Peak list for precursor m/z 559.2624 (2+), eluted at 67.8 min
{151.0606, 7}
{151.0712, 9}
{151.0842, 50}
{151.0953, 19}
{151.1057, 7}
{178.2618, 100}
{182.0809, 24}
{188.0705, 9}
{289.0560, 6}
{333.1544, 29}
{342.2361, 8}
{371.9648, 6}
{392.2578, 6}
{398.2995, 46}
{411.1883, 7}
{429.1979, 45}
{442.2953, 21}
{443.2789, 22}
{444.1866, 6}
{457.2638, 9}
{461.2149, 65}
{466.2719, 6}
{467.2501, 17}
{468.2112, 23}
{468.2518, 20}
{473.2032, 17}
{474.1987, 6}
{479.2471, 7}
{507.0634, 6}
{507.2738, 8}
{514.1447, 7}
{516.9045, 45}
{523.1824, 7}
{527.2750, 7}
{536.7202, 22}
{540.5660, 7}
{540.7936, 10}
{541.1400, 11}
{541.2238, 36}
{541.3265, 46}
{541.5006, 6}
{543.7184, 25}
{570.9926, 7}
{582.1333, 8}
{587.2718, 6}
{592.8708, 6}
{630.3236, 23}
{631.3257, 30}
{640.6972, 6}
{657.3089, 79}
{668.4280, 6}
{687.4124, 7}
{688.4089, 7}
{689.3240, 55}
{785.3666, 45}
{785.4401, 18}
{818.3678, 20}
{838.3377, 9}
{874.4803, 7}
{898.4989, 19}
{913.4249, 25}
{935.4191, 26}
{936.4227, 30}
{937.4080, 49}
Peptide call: GEIEDLQQW, high, 99%
Elemental formula: C49H72N12O18
Calculated mass: 1116.5088 Da
Precursor error: +1.3 ppm
Share of listed intensity explained: 28%
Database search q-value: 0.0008
Taxon: Homo sapiens
Fragment matches:
{151.0606, 7} = unknown
{151.0712, 9} = unknown
{151.0842, 50} = unknown
{151.0953, 19} = unknown
{151.1057, 7} = unknown
{178.2618, 100} = unknown
{182.0809, 24} = unknown
{188.0705, 9} = unknown
{289.0560, 6} = unknown
{333.1544, 29} = y2
{342.2361, 8} = unknown
{371.9648, 6} = unknown
{392.2578, 6} = unknown
{398.2995, 46} = unknown
{411.1883, 7} = b4-H2O
{429.1979, 45} = b4
{442.2953, 21} = unknown
{443.2789, 22} = unknown
{444.1866, 6} = y3-NH3
{457.2638, 9} = unknown
{461.2149, 65} = y3
{466.2719, 6} = unknown
{467.2501, 17} = unknown
{468.2112, 23} = unknown
{468.2518, 20} = unknown
{473.2032, 17} = unknown
{474.1987, 6} = unknown
{479.2471, 7} = unknown
{507.0634, 6} = unknown
{507.2738, 8} = unknown
{514.1447, 7} = unknown
{516.9045, 45} = unknown
{523.1824, 7} = unknown
{527.2750, 7} = unknown
{536.7202, 22} = unknown
{540.5660, 7} = unknown
{540.7936, 10} = unknown
{541.1400, 11} = unknown
{541.2238, 36} = unknown
{541.3265, 46} = unknown
{541.5006, 6} = unknown
{543.7184, 25} = unknown
{570.9926, 7} = unknown
{582.1333, 8} = unknown
{587.2718, 6} = unknown
{592.8708, 6} = unknown
{630.3236, 23} = unknown
{631.3257, 30} = unknown
{640.6972, 6} = unknown
{657.3089, 79} = b6
{668.4280, 6} = unknown
{687.4124, 7} = unknown
{688.4089, 7} = unknown
{689.3240, 55} = y5
{785.3666, 45} = b7
{785.4401, 18} = unknown
{818.3678, 20} = y6
{838.3377, 9} = unknown
{874.4803, 7} = unknown
{898.4989, 19} = unknown
{913.4249, 25} = b8
{935.4191, 26} = unknown
{936.4227, 30} = unknown
{937.4080, 49} = unknown

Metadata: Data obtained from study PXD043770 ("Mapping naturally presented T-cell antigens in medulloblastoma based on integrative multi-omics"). The sample comes from Homo sapiens. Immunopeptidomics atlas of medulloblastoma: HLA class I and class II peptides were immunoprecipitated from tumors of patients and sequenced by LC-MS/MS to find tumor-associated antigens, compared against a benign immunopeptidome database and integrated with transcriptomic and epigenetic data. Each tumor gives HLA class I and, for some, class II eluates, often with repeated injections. Sample details: material: brain tumor tissue; clinical group: medulloblastoma; extract: HLA class I immunoprecipitation (W6/32). No digest: the peptides were measured without adding a protease. Mass spectrometer Orbitrap Fusion Lumos, fragmentation CID.